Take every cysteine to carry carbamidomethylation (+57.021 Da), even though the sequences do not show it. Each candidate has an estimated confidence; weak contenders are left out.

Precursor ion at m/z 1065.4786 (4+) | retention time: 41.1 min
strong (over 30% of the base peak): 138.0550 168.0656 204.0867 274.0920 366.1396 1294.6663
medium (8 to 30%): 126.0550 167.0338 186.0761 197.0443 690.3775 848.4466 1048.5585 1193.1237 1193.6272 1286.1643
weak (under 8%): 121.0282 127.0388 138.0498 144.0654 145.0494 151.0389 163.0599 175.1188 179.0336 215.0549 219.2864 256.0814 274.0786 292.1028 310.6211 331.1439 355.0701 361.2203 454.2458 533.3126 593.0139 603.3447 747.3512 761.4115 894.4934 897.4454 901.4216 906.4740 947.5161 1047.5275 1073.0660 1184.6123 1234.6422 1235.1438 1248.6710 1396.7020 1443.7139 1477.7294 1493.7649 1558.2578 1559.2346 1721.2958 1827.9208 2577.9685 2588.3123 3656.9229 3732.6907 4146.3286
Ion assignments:
  175.1188 y1
  361.2203 y3
  603.3447 y5
  690.3775 y6
  761.4115 y7
  848.4466 y8
  947.5161 y9
  1048.5585 y10
  1248.6710 y12
  331.1439 b3
  894.4934 b8
  1047.5275 b20-H2O++
  138.0550 HexNAc fragment oxonium
  144.0654 HexNAc fragment oxonium
  168.0656 HexNAc-2H2O oxonium
  186.0761 HexNAc-H2O oxonium
  204.0867 HexNAc oxonium
  274.0920 NeuAc-H2O oxonium
  292.1028 NeuAc oxonium
  366.1396 HexHexNAc oxonium
  1193.1237 Y0++
  1294.6663 Y1++
  1558.2578 Y4++
  2588.3123 Y1
  1193.6272 Y0++ iso1
Best candidate: GCLLLSHLN[Glycan:HexNAc3Hex6NeuAc1]ETVTVSASLESVR as its M+1 isotope
Probability correct: 90%
Theoretical neutral mass: 4256.8874 Da; Explained intensity: 74%; Backbone bonds with an ion: 11 of 21; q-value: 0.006; Precursor neutral mass: 4257.885 Da (M+1 peak); Stretches of unproven order: G1-L3, L4-L8, N9-E10, T11-V12, L18-E19, S20-V21

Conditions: The enzyme used for digestion was trypsin. Instrument | Q Exactive.